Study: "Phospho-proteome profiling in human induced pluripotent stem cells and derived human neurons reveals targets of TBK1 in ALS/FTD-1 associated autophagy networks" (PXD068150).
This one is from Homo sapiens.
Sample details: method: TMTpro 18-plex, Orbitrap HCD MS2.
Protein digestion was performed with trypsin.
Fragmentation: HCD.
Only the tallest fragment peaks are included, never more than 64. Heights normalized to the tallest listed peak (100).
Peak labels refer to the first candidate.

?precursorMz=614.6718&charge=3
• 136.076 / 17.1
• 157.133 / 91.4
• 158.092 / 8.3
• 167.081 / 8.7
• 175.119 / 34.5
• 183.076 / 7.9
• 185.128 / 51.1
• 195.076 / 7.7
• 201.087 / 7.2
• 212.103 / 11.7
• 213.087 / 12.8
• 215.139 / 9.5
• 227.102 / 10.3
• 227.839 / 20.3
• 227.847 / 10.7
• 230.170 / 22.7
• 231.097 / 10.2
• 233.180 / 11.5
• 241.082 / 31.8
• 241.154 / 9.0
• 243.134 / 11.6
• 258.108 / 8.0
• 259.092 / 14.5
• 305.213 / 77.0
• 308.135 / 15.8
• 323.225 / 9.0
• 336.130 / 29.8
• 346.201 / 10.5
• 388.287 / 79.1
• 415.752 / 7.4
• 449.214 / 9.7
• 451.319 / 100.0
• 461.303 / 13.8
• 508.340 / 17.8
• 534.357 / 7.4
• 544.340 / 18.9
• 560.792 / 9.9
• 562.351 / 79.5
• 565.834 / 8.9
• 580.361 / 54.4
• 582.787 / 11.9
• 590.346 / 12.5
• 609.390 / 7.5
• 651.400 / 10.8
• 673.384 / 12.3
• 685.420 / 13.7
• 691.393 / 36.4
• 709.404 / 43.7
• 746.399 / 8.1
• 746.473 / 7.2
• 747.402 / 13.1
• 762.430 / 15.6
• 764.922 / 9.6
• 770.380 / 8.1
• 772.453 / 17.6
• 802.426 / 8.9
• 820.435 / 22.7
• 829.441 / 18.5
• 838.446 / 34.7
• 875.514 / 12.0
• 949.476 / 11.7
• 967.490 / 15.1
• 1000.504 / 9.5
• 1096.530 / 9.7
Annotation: [(451.319, "y1 +K(tmtpro)"), (580.361, "y2 +E"), (709.404, "y3 +E"), (838.446, "y4 +E"), (967.490, "y5 +E"), (1096.530, "y6 +E"), (764.922, "y7²⁺ +K(tmtpro)"), (829.441, "y8²⁺ +E"), (185.128, "b2 +AL"), (746.473, "b4 +EK(tmtpro)"), (875.514, "b5 +E"), (562.351, "y2-H2O"), (691.393, "y3-H2O"), (346.201, "y3-H2O²⁺"), (820.435, "y4-H2O"), (949.476, "y5-H2O"), (157.133, "a2"), (215.139, "internal-LE-CO"), (231.097, "internal-EE-CO"), (241.082, "internal-EE-H2O"), (243.134, "internal-LE"), (259.092, "internal-EE"), (305.213, "intact tag")]
Best hit: ALEK(tmtpro)EEEEEK(tmtpro)
Assignment confidence: 0.99
Runners-up: none
Formula: C67[13C]14H134N14[15N]4O29; Cleavages seen: 8 of 9; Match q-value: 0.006; Taxon: Homo sapiens; Order not shown by the fragments: A1-L2